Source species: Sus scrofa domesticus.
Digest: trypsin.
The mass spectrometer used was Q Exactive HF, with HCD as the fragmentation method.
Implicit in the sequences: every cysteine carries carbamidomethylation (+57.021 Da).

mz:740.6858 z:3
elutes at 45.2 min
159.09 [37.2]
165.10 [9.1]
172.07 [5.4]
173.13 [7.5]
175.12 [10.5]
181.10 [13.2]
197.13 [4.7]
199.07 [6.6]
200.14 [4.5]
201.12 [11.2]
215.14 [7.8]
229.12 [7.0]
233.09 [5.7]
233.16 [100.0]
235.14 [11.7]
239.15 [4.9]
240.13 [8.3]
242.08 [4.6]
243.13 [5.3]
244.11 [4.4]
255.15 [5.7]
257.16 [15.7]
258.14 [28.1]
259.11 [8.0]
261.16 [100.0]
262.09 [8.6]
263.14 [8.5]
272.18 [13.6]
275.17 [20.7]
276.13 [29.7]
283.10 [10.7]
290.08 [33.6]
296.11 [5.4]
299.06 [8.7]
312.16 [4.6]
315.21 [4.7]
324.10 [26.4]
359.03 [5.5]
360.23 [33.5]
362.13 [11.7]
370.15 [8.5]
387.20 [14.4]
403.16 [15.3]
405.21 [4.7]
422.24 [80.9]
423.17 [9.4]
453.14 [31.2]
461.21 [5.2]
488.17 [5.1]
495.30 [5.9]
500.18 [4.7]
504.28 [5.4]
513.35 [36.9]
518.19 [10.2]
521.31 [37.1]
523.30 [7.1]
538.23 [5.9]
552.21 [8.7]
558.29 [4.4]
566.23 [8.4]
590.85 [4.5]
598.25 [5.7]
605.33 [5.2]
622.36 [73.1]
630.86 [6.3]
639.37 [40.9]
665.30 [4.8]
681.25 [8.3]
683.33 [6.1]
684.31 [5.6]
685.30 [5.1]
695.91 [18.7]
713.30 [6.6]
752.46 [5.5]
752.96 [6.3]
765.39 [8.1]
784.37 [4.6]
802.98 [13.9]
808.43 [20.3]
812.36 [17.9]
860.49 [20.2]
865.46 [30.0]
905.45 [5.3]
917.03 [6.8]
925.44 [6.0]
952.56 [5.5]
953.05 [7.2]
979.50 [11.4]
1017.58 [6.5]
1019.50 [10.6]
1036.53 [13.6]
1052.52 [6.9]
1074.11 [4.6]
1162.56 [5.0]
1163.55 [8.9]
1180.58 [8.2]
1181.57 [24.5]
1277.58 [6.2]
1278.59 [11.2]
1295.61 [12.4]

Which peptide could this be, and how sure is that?
FLVYCEIDGSGNGWTVFQK
Confidence in the match: 0.99

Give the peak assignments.
275.17 -> y2, 422.24 -> y3, 521.31 -> y4, 622.36 -> y5, 808.43 -> y6, 865.46 -> y7, 979.50 -> y8, 1036.53 -> y9, 1180.58 -> y11, 1295.61 -> y12, 261.16 -> b2, 360.23 -> b3, 683.33 -> b5, 812.36 -> b6, 925.44 -> b7, 257.16 -> y2-H2O, 258.14 -> y2-NH3, 405.21 -> y3-NH3, 504.28 -> y4-NH3, 605.33 -> y5-NH3, 1019.50 -> y9-NH3, 1162.56 -> y11-H2O, 1163.55 -> y11-NH3, 1278.59 -> y12-NH3, 233.16 -> a2, 784.37 -> a6, 172.07 -> internal GN, 173.13 -> internal TV-CO, 201.12 -> internal TV, 215.14 -> internal EI-CO, 229.12 -> internal ID, 235.14 -> internal VY-CO, 243.13 -> internal EI, 262.09 -> internal CE-CO, 263.14 -> internal VY, 276.13 -> internal FQ, 290.08 -> internal CE, 296.11 -> internal YC-CO, 324.10 -> internal YC, 387.20 -> internal WTV, 403.16 -> internal CEI, 423.17 -> internal VYC, 453.14 -> internal YCE, 518.19 -> internal CEID, 552.21 -> internal VYCE, 566.23 -> internal YCEI, 159.09 -> Imm-W

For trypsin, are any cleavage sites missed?
It has none.

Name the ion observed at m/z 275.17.
m/z 275.17 is y2: the last 2 residues (QK), charge 1+.

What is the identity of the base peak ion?
m/z 261.16, ion b2, the first 2 residues (FL), charge 1+.